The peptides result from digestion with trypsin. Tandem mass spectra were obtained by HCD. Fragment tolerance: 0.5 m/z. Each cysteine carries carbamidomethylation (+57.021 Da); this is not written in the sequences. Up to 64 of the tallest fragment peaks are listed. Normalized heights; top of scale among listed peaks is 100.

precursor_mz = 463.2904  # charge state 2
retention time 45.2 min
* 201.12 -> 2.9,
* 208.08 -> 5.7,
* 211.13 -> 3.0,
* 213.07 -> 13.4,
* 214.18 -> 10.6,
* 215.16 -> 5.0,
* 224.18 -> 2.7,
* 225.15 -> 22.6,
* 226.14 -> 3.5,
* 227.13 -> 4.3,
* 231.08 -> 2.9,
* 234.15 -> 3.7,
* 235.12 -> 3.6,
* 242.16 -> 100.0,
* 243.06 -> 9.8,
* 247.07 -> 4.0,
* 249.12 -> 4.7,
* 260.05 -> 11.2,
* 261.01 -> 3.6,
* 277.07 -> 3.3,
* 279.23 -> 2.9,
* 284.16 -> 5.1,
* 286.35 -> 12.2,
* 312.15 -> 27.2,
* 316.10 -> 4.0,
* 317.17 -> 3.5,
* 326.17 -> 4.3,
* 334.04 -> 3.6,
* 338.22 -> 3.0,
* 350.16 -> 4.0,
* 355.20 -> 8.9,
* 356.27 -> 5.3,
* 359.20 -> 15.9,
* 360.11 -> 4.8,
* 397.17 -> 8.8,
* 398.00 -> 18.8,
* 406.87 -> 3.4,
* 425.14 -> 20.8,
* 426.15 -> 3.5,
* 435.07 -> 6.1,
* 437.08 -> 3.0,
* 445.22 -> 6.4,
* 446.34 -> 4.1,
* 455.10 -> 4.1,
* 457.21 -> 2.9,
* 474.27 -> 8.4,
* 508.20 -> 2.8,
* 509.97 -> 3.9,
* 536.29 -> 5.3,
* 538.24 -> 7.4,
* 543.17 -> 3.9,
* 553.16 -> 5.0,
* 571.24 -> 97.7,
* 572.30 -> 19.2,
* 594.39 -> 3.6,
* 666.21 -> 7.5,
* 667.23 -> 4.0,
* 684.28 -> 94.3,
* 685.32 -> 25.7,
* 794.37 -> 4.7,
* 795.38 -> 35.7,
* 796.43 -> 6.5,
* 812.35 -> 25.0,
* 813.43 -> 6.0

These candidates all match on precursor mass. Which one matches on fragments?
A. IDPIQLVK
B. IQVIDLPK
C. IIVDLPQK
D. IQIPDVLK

The answer is D, IQIPDVLK. b and y ions matched in the spectrum: 4 for A, 4 for B, 6 for C and 11 for D.

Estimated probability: 99%
Annotated peaks: 224.18 -> b2-H2O, 225.15 -> b2-NH3, 242.16 -> b2 or y2-H2O, 260.05 -> y2, 286.35 -> y5 2+, 338.22 -> b3-NH3, 355.20 -> b3, 359.20 -> y3, 360.11 -> y3 isotope, 435.07 -> b4-NH3, 457.21 -> y4-NH3, 474.27 -> y4, 553.16 -> y5-H2O, 571.24 -> y5, 572.30 -> y5 isotope, 684.28 -> y6, 685.32 -> y6 isotope, 794.37 -> y7-H2O, 795.38 -> y7-NH3, 796.43 -> y7-NH3 isotope, 812.35 -> y7, 813.43 -> y7 isotope